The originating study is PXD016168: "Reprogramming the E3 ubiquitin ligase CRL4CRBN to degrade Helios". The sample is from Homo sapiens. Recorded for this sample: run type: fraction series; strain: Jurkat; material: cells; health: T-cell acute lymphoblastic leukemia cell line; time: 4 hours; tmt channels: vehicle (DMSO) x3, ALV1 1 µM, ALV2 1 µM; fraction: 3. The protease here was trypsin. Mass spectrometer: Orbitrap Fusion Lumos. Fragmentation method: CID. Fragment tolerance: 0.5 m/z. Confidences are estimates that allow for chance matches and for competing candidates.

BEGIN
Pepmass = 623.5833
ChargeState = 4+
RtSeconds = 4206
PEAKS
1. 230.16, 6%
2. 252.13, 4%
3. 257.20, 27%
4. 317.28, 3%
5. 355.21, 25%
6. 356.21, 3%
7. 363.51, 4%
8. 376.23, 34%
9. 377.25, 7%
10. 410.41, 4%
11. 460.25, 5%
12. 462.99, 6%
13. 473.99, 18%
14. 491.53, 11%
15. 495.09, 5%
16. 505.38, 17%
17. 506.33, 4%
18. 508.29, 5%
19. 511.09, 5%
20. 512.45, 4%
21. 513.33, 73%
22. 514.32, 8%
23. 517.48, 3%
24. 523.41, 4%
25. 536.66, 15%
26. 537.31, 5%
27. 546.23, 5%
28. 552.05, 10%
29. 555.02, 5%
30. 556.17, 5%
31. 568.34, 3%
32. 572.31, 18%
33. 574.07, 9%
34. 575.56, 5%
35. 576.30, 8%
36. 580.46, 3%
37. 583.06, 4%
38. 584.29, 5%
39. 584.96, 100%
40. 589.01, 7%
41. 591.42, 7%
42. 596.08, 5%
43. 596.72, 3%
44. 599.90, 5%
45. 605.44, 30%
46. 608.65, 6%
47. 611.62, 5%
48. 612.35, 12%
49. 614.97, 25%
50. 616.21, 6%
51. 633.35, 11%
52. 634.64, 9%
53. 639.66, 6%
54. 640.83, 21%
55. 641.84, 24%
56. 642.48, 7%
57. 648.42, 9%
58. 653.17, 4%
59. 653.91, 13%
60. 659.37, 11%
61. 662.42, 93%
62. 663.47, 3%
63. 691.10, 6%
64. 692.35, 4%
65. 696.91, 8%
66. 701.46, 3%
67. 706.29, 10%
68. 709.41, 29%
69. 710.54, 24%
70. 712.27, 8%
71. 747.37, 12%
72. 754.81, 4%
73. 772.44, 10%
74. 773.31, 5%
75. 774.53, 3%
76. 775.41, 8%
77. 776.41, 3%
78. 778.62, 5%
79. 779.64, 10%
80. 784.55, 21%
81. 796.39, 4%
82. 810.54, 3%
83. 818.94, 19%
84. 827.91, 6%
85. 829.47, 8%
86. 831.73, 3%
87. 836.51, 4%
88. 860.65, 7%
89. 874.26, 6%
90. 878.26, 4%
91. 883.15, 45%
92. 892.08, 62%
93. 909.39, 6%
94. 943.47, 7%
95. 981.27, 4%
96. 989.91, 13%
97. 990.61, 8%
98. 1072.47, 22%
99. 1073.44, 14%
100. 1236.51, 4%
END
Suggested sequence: (+229.16)-NLDSLGNEHNPFSQPVHK(+229.16) - 0.99
PTMs: a TMT 6/10/11-plex tag on the N-terminus and a TMT 6/10/11-plex tag on K18
Matched intensity: 65%
Bonds covered: 14 of 17
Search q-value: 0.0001
Protein match: Beta/gamma crystallin domain-containing protein 1 (CRYBG1, Q9Y4K1)
Protein positions: 657-674
Taxon: Homo sapiens
Observed mass: 2490.304 Da
Order not shown by the fragments: N1-D3, P11-F12
Fragment ions:
584.96 → y8^2
662.42 → b10^2
513.33 → y2
892.08 → b14^2
883.15 → b14-H2O^2
376.23 → y1
605.44 → b9^2
709.41 → y4
257.20 → y2^2
355.21 → y4^2
641.84 → y9^2
1072.47 → b8
640.83 → y15^3
784.55 → b12^2
818.94 → b13-H2O^2
572.31 → b3
473.99 → y10^3
1073.44 → b8 M+1
989.91 → b16^2
612.35 → y3
659.37 → b4
633.35 → y9-NH3^2 or y9-H2O^2
772.44 → b5
706.29 → b17^3
574.07 → y13^3
829.47 → b6
514.32 → y2 M+1
943.47 → b7
377.25 → y1 M+1
827.91 → b13^2
773.31 → b5 M+1